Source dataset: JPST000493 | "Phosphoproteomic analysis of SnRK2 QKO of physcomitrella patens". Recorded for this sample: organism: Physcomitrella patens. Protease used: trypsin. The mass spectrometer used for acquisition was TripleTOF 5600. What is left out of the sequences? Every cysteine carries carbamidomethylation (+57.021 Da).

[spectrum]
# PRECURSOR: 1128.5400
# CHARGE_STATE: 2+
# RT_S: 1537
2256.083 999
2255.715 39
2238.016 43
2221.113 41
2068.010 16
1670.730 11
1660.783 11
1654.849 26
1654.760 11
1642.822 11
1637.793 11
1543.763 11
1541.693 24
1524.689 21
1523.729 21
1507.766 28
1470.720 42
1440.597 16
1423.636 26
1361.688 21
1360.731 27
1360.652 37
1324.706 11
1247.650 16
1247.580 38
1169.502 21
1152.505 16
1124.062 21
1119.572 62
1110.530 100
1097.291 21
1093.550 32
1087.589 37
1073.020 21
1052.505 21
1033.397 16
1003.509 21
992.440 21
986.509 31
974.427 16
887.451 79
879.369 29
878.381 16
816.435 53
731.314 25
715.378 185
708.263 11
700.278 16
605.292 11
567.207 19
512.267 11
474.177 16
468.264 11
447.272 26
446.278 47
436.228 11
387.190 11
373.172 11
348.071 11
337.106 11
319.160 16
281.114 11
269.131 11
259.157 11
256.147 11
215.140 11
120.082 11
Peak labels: Imm-F 120.082 | y3+ 319.160 | y6+ 715.378 | b7-H2O+ 731.314 | y7+ 816.435 | b8-H2O+ 878.381 | b8-NH3+ 879.369 | y8+ 887.451 | b9-NH3+ 992.440 | y10+ 1087.589 | b10+ 1169.502 | b13-NH3+ 1423.636 | y13+ 1507.766 | b14-NH3+ 1524.689 | b14+ 1541.693 | y14-NH3+ 1637.793 | y14+ 1654.849 | precursor+ 2256.083
Peptide call: NTNGSQFFLCTVATPWLDGK (90%)
Modifications: only the fixed ones
Chemical formula: C101H150N26O31S
Error: -1.2 ppm
Matched intensity: 60%
Bonds covered: 7 of 19